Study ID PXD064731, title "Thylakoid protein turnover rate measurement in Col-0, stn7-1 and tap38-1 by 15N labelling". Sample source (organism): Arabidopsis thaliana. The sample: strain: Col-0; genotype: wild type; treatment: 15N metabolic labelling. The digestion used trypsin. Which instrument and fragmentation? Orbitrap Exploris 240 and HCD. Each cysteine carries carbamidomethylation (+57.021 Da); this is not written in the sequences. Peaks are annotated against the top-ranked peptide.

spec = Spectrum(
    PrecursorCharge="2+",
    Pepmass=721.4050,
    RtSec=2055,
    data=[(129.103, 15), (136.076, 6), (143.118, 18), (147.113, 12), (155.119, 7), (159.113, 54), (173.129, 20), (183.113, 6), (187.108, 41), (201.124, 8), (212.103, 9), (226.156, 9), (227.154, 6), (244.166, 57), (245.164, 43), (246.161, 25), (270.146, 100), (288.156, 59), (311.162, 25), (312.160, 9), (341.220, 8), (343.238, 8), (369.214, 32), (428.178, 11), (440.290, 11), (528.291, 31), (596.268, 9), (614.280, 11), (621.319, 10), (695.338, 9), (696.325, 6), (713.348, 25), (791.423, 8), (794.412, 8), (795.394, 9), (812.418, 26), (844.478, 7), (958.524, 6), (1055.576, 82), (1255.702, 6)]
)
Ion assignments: 147.11 = y1 | 244.17 = y2 | 343.24 = y3 | 844.48 = y8 | 958.52 = y9 | 1055.58 = y10 | 528.29 = y10(2+) | 1255.70 = y12 | 187.11 = b2 | 288.16 = b3 | 129.10 = y1-18 | 226.16 = y2-18 | 270.15 = b3-18 | 369.21 = b4-18 | 159.11 = a2 | 173.13 = VT-28 internal | 183.11 = VT-18 internal | 201.12 = VT internal | 212.10 = PN internal | 428.18 = PNSE internal | 614.28 = PNSESV internal
Possible peptides:
1. SVTVPNSESVVVPK, 99%
PTMs: none; Error: +9.0 ppm; Explained intensity: 69%; Bond coverage: 8 of 13; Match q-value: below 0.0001; Observed mass: 1440.795 Da; Residues whose order the peaks leave open: S1-V2, S7-V11